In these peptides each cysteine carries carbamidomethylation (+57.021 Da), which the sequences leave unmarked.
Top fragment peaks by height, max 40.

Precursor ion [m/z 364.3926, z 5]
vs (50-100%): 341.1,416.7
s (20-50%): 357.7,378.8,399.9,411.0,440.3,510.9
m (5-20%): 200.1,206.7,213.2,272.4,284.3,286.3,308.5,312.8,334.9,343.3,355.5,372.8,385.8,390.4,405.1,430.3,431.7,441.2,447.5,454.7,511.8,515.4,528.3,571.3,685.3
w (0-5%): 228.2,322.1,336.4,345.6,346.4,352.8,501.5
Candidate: DKPVMNIGTIGHVDHGK [99%]
Chemical formula: C78H128N24O24S | Theoretical neutral mass: 1816.9254 Da | Matched intensity: 53% | Cleavages seen: 5 of 16 | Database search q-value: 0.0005
Peaks accounted for: 431.7 y8^2+; 510.9 y10^2+; 378.8 y11^3+; 416.7 y12^3+; 440.3 b4; 571.3 b5; 286.3 b5^2+; 685.3 b6; 343.3 b6^2+; 399.9 b7^2+; 341.1 y3 or b3; 441.2 b4 13C

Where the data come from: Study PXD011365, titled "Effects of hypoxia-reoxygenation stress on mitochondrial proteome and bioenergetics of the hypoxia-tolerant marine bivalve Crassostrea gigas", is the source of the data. The sample material stems from Magallana gigas. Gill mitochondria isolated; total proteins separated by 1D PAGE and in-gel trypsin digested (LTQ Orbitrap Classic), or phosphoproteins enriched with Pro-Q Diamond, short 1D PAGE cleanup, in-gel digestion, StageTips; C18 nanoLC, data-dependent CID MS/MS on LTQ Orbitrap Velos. Sample details: material: gill mitochondria; extract: phosphoprotein-enriched mitochondrial proteins. Peptides were generated by digestion with trypsin. MS2 resolution: low (0.5 m/z tolerance).